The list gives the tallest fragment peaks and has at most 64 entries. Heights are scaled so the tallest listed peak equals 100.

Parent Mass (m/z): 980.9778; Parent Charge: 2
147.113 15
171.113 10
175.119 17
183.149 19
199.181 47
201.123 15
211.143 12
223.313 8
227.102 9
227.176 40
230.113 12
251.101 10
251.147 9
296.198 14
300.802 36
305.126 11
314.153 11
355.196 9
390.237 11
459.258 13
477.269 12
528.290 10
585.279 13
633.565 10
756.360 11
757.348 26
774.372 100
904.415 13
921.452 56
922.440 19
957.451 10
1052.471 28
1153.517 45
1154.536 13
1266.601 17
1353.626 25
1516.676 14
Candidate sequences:
  LIYSMSLTMFPTNNNSK: firm, 99%
Mods: none
Molecular formula: C86H137N21O27S2
Calculated mass: 1959.9434 Da
Mass error: -1.2 ppm
Share of listed intensity explained: 64%
Bond coverage: 10 of 16
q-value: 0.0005
Stretches of unproven order: P11-S16
Marked peaks:
147.113 15 y1
171.113 10 unknown
175.119 17 unknown
183.149 19 unknown
199.181 47 a2
201.123 15 internal SL
211.143 12 unknown
223.313 8 unknown
227.102 9 unknown
227.176 40 b2
230.113 12 unknown
251.101 10 internal YS
251.147 9 unknown
296.198 14 unknown
300.802 36 unknown
305.126 11 unknown
314.153 11 unknown
355.196 9 unknown
390.237 11 b3
459.258 13 b4-H2O
477.269 12 b4
528.290 10 unknown
585.279 13 unknown
633.565 10 unknown
756.360 11 y7-H2O
757.348 26 y7-NH3
774.372 100 y7
904.415 13 y8-NH3
921.452 56 y8
922.440 19 unknown
957.451 10 unknown
1052.471 28 y9
1153.517 45 y10
1154.536 13 unknown
1266.601 17 y11
1353.626 25 y12
1516.676 14 unknown

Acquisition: The sample analysed here came from Rattus norvegicus. The sample: strain: Sprague-Dawley; material: liver; treatment: disulfiram; dose: 100 mg/kg body weight; medium: standard diet; time: 12 weeks. Digestion enzyme: trypsin. Instrument: Q Exactive (fragmentation by HCD).